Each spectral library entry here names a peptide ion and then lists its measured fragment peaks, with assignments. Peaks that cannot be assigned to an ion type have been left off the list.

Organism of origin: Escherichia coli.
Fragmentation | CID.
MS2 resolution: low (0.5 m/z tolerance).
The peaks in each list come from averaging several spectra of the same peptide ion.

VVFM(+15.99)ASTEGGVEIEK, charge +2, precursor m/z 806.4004
mass = 389.2 RelativeIntensity = 0.147 annotation = y3;
mass = 493.1 RelativeIntensity = 0.086 annotation = b4;
mass = 518.2 RelativeIntensity = 0.394 annotation = y4;
mass = 519.3 RelativeIntensity = 0.106 annotation = y4 iso1;
mass = 564.2 RelativeIntensity = 0.191 annotation = b5;
mass = 617.3 RelativeIntensity = 0.083 annotation = y5;
mass = 633.8 RelativeIntensity = 0.090 annotation = y12^2+;
mass = 651.2 RelativeIntensity = 0.084 annotation = b6;
mass = 674.3 RelativeIntensity = 0.254 annotation = y6;
mass = 675.2 RelativeIntensity = 0.097 annotation = y6 iso1;
mass = 707.4 RelativeIntensity = 1.000 annotation = y13^2+;
mass = 731.3 RelativeIntensity = 0.725 annotation = y7;
mass = 732.4 RelativeIntensity = 0.198 annotation = y7 iso1;
mass = 734.2 RelativeIntensity = 0.122 annotation = b7-18;
mass = 842.3 RelativeIntensity = 0.079 annotation = y8-18;
mass = 860.3 RelativeIntensity = 0.303 annotation = y8;
mass = 861.4 RelativeIntensity = 0.099 annotation = y8 iso1;
mass = 863.3 RelativeIntensity = 0.132 annotation = b8-18;
mass = 881.3 RelativeIntensity = 0.214 annotation = b8;
mass = 882.3 RelativeIntensity = 0.087 annotation = b8 iso1;
mass = 961.4 RelativeIntensity = 0.288 annotation = y9;
mass = 962.4 RelativeIntensity = 0.100 annotation = y9 iso1;
mass = 995.3 RelativeIntensity = 0.185 annotation = b10;
mass = 996.4 RelativeIntensity = 0.099 annotation = b10 iso1;
mass = 1048.4 RelativeIntensity = 0.511 annotation = y10;
mass = 1049.4 RelativeIntensity = 0.189 annotation = y10 iso1;
mass = 1119.5 RelativeIntensity = 0.354 annotation = y11;
mass = 1120.5 RelativeIntensity = 0.176 annotation = y11 iso1;
mass = 1223.4 RelativeIntensity = 0.180 annotation = b12;
mass = 1224.4 RelativeIntensity = 0.094 annotation = b12 iso1;
mass = 1266.6 RelativeIntensity = 0.123 annotation = y12;
mass = 1267.6 RelativeIntensity = 0.079 annotation = y12 iso1;
mass = 1413.6 RelativeIntensity = 0.089 annotation = y13;
mass = 1465.5 RelativeIntensity = 0.134 annotation = b14;
mass = 1466.4 RelativeIntensity = 0.086 annotation = b14 iso1
Confidence: near certain, 99%

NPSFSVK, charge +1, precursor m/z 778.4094
mass = 333.2 RelativeIntensity = 0.119 annotation = y3;
mass = 428.1 RelativeIntensity = 0.092 annotation = b4-18;
mass = 480.2 RelativeIntensity = 0.264 annotation = y4;
mass = 481.3 RelativeIntensity = 0.042 annotation = y4 iso1;
mass = 515.1 RelativeIntensity = 0.114 annotation = b5-18;
mass = 533.3 RelativeIntensity = 0.103 annotation = b5;
mass = 549.3 RelativeIntensity = 0.100 annotation = y5-18;
mass = 567.2 RelativeIntensity = 0.387 annotation = y5;
mass = 568.3 RelativeIntensity = 0.060 annotation = y5 iso1;
mass = 614.2 RelativeIntensity = 0.320 annotation = b6-18;
mass = 632.3 RelativeIntensity = 0.157 annotation = b6;
mass = 633.3 RelativeIntensity = 0.040 annotation = b6 iso1;
mass = 664.4 RelativeIntensity = 0.284 annotation = y6;
mass = 665.5 RelativeIntensity = 0.085 annotation = y6 iso1;
mass = 760.3 RelativeIntensity = 0.914 annotation = parent-18;
mass = 761.4 RelativeIntensity = 1.000 annotation = parent-17
Confidence: near certain, 99%

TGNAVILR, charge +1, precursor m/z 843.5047
mass = 443.3 RelativeIntensity = 0.138 annotation = b5;
mass = 444.4 RelativeIntensity = 0.039 annotation = b5 iso1;
mass = 538.4 RelativeIntensity = 0.150 annotation = b6-18;
mass = 651.4 RelativeIntensity = 0.143 annotation = b7-18;
mass = 668.5 RelativeIntensity = 0.159 annotation = y6-17;
mass = 826.6 RelativeIntensity = 1.000 annotation = parent-17
Confidence: near certain, 99%